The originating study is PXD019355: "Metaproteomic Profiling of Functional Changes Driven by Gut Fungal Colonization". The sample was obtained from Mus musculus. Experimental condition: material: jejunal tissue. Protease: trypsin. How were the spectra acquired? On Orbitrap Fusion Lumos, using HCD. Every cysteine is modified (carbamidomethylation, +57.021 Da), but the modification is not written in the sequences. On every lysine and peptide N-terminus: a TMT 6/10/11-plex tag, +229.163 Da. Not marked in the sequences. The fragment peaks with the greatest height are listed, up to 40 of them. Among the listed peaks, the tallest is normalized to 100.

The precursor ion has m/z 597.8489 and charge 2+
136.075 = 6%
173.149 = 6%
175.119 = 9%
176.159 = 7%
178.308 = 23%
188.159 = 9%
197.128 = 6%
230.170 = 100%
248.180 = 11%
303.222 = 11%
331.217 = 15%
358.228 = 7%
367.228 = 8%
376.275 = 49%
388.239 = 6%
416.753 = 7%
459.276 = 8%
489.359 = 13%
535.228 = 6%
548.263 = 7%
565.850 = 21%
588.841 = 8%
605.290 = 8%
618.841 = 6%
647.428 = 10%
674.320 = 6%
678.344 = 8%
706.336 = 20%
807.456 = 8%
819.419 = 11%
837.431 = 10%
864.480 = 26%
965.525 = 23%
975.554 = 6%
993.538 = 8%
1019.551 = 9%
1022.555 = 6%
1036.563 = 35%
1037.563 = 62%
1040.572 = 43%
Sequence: TGCGTIK (firm, 99%)
Share of listed intensity explained: 46%
Backbone bonds with an ion: 6 of 6
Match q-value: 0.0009
Protein's organism: Mus musculus
Precursor neutral mass: 1193.683 Da
Residues whose order the peaks leave open: none
Assigned peaks:
mz,ion
230.170,cleaved tag
376.275,y1
864.480,y6
706.336,b5
331.217,b1
489.359,y2
303.222,a1
819.419,b6
647.428,y4
605.290,b4
588.841,prec-H2O++
678.344,a5
807.456,y5
548.263,b3
388.239,b2